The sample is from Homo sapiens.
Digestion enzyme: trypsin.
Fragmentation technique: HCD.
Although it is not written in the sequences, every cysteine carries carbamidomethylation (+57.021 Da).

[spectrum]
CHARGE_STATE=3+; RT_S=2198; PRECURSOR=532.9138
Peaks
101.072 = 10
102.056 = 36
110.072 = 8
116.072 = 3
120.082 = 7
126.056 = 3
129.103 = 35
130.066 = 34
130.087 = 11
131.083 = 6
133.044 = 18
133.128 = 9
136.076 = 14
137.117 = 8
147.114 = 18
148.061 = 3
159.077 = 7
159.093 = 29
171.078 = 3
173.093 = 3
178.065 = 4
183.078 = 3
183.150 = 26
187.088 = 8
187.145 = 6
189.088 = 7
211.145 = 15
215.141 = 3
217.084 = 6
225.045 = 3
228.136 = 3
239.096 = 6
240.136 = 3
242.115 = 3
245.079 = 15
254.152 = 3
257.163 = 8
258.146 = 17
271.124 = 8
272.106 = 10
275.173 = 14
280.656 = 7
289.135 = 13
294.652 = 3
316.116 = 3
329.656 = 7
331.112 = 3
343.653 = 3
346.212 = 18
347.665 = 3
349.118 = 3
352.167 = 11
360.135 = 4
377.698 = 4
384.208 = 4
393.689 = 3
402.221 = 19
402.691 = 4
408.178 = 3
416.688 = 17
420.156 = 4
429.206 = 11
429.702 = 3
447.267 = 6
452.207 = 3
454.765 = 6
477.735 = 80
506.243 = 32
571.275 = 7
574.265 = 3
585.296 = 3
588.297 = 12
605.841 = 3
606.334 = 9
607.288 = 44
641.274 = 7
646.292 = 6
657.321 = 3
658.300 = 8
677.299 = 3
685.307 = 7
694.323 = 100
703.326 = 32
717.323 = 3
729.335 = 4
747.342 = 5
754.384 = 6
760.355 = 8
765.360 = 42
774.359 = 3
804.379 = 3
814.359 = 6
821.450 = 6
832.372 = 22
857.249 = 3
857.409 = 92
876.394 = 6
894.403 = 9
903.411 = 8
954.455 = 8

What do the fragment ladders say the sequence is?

The neutral mass of the precursor (m/z 532.9138, 3+) is 1595.720 Da.

The y ladder begins at 19.018 (water plus a proton) and is read from the C-terminus:
y1 147.114: +128.096 = K
y2 275.173: +128.059 = Q
y3 346.212: +71.039 = A
y4 506.243: +160.031 = C(+57.02)
y5 607.288: +101.045 = T
y6 694.323: +87.035 = S
y7 765.360: +71.037 = A
y8 894.403: +129.043 = E
Last y -> MH+ (whole peptide): 702.32 = a gap that this step does not resolve

Start at 1.007 (a proton) and follow the b series from the N-terminus:
b2 289.135: +288.128 = a gap that may be C(+57.02) + K (this step gives no order)
b3 402.221: +113.086 = L/I
b4 588.297: +186.076 = W
b5 703.326: +115.029 = D
b6 832.372: +129.046 = E
b7 903.411: +71.039 = A

What the steps support is {288.128}LWDEASTCAQK; they leave the rest open. Each L may be isoleucine.

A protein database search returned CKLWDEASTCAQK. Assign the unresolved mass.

288.128 = C[+57.0215]K (calculated 288.126)
Peptide mass: 1595.707 Da (calculated).

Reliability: 0.99
Fragment ions: y6+ = 694.32; y5+ = 607.29; y7+ = 765.36; imm E = 102.06; y1-H2O+ = 129.10; y4+ = 506.24; b5+ = 703.33; imm W = 159.09; b6+ = 832.37; b3+ = 402.22; a1+ = 133.04; y3+ = 346.21; y1+ = 147.11; b6++ = 416.69; y2-NH3+ = 258.15; int. DE = 245.08; y2+ = 275.17; b2+ = 289.14; b4+ = 588.30; b5++ = 352.17; y1-NH3+ = 130.09; b2-NH3+ = 272.11; imm Q = 101.07; y8+ = 894.40; b7+ = 903.41; y2-H2O+ = 257.16; b2-H2O+ = 271.12; int. ST = 189.09; int. AS = 159.08; b4-NH3+ = 571.28; int. DE-CO = 217.08; y11-NH3++ = 646.29; b6-H2O+ = 814.36; y8-H2O+ = 876.39; int. AS-CO = 131.08; int. ASTC = 420.16; b3-H2O+ = 384.21; int. CAQ = 360.14; b6-NH3++ = 408.18; b5-NH3++ = 343.65; a6+ = 804.38; y6-NH3+ = 677.30; y6++ = 347.67; b4++ = 294.65; int. DEA = 316.12; int. STC = 349.12; b7++ = 452.21; int. ST-H2O = 171.08